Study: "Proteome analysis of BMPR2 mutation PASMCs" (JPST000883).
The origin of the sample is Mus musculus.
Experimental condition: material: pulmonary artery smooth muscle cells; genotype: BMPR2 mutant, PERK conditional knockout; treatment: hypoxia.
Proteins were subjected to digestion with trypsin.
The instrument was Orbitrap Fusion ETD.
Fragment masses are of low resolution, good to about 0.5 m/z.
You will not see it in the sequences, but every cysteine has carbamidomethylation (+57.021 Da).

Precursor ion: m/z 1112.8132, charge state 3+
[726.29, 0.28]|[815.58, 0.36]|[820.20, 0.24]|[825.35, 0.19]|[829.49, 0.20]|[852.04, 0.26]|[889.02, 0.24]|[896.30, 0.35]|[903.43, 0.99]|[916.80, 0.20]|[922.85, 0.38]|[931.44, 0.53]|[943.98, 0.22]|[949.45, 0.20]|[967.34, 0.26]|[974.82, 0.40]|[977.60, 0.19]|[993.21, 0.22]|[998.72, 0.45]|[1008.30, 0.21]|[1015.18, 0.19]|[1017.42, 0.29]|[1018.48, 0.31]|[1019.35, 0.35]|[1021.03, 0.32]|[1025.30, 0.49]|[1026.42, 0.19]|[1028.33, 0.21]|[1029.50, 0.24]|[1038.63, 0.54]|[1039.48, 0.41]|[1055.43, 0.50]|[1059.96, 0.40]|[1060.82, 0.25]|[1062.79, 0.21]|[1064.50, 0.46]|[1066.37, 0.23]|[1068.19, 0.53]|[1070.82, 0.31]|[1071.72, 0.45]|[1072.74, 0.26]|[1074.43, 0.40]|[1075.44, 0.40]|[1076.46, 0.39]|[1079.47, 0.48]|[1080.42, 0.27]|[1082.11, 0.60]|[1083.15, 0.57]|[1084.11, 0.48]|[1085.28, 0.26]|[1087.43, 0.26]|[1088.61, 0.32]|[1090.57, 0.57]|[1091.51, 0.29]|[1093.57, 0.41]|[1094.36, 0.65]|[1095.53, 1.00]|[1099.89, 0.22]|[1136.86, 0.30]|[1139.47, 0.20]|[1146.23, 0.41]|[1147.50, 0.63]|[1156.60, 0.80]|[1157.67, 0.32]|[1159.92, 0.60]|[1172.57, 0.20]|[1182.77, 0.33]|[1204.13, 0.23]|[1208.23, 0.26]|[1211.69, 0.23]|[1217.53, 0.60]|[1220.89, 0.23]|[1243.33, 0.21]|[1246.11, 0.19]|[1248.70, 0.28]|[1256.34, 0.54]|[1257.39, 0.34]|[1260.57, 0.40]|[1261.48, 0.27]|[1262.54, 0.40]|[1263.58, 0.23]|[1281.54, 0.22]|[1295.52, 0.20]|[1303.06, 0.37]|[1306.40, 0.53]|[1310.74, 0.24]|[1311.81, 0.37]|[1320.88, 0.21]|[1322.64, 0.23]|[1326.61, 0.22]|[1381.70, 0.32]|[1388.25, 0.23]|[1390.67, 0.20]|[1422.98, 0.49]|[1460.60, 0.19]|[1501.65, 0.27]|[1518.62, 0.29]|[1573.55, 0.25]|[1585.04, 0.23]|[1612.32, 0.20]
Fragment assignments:
b7 726.29
b8 825.35
b16++ 852.04
b9 896.30
y9 903.43
y10 1018.48
b10 1025.30
b10 13C 1026.42
b20++ 1095.53
y11 1147.50
y21++ 1156.60
b21++ 1159.92
b22++ 1217.53
y22++ 1220.89
b23++ 1246.11
y12 1262.54
y12 13C 1263.58
b24++ 1281.54
y24++ 1306.40
b13 1322.64
b26++ 1381.70
y13 1390.67
y26++ 1422.98
b28++ 1460.60
y14-H2O 1501.65
Assignment: TAMSTPHVAEPAENEHDEQDEN[Deamidated]GAEASAELR
Confidence: very high, 98%
Modifications: deamidation on N22 | Precursor error: +1.7 ppm | Share of listed intensity explained: 30% | Cleavages seen: 16 of 30 | Protein's organism: Mus musculus | Residues whose order the peaks leave open: T1-T5, P6-H7, P11-E13, N14-H16, D17-E18, E25-A26, S27-A28, E29-R31